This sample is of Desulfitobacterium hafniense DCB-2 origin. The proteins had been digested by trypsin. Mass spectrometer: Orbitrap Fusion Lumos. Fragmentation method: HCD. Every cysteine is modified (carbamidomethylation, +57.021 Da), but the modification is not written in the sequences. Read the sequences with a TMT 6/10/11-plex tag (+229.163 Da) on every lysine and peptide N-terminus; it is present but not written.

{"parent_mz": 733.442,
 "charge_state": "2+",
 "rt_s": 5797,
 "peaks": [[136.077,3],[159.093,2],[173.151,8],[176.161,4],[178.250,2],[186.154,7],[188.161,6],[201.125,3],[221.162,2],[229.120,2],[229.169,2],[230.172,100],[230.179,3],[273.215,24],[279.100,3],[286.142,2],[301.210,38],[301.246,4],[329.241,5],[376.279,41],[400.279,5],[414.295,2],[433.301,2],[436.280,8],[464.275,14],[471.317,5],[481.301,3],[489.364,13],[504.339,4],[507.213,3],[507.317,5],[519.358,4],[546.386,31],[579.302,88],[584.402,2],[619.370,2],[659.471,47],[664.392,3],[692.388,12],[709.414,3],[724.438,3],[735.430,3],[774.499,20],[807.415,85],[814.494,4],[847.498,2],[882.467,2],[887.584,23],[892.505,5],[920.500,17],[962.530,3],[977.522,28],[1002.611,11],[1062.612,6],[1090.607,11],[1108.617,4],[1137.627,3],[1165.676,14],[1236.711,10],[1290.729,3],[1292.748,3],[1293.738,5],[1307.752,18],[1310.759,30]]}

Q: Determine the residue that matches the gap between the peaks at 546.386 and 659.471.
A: The residue matching the gap of 113.085 is leucine or isoleucine (L/I), residue mass 113.084.

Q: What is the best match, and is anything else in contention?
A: AYDIDLGLK (99%)

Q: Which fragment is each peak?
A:
y1+: 376.279
y2+: 489.364
y3+: 546.386
y4+: 659.471
y5+: 774.499
y6+: 887.584
y7+: 1002.611
y8+: 1165.676
b1+: 301.210
b2+: 464.275
b3+: 579.302
b4+: 692.388
b5+: 807.415
b6+: 920.500
b7+: 977.522
b8+: 1090.607
a1+: 273.215
a2+: 436.280
a4+: 664.392
a6+: 892.505
a8+: 1062.612
precursor-H2O++: 724.438
int. DI-CO: 201.125
int. DI: 229.120
int. YD: 279.100
int. DLG: 286.142
int. YDID: 507.213
Y immonium: 136.077
tag ion: 230.172